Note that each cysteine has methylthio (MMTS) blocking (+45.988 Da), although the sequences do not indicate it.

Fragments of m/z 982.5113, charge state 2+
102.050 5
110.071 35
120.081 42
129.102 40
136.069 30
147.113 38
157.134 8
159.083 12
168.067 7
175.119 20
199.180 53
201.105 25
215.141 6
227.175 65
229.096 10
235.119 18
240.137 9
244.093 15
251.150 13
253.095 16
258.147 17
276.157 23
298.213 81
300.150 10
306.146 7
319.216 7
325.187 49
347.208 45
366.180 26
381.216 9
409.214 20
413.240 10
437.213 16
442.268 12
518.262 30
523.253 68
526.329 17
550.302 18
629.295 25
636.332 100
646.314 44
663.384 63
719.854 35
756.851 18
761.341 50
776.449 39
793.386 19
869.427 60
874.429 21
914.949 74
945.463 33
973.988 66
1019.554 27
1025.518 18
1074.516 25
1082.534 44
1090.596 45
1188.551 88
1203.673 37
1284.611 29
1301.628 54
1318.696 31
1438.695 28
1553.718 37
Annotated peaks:
- 110.071: immonium H
- 129.102: y1-H2O+
- 147.113: y1+
- 199.180: a2+
- 227.175: b2+
- 244.093: internal NE
- 251.150: internal HI
- 253.095: internal DH
- 258.147: y2-H2O+
- 276.157: y2+
- 298.213: b3+
- 366.180: internal IDH
- 413.240: internal IAID
- 437.213: internal AIDH
- 518.262: y5+
- 526.329: b5+
- 629.295: y6-NH3+
- 646.314: y6+
- 663.384: b6+
- 719.854: y13++
- 761.341: y7+
- 869.427: y16++
- 874.429: y8+
- 945.463: y9+
- 973.988: p-NH3++
- 1019.554: b9+
- 1074.516: y10+
- 1090.596: b10+
- 1188.551: y11+
- 1203.673: b11+
- 1284.611: y12-NH3+
- 1301.628: y12+
- 1318.696: b12+
- 1438.695: y13+
- 1553.718: y14+
Matches:
#1 IIAIDHINEAIDQGNAEK | firm, 99%
PTMs: none | Elemental formula: C84H138N24O30 | Intensity explained: 63% | Backbone bonds with an ion: 14 of 17 | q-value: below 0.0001 | Protein match: IQ motif containing GTPase activating protein 2 (IQGAP2, A0A8V0Y7K9) | Observed mass: 1963.008 Da | Order not fixed by the main ion series: G14-A16

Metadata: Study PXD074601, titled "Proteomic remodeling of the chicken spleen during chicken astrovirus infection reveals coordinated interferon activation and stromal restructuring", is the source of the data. This sample is of Gallus gallus origin. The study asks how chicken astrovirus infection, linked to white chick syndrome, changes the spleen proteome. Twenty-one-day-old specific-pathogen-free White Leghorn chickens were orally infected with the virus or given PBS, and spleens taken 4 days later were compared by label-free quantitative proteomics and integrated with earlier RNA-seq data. Sample details: strain: specific-pathogen-free White Leghorn; material: spleen; time: 4 days post-infection. Protease for the digest: trypsin. Data acquired on Q Exactive.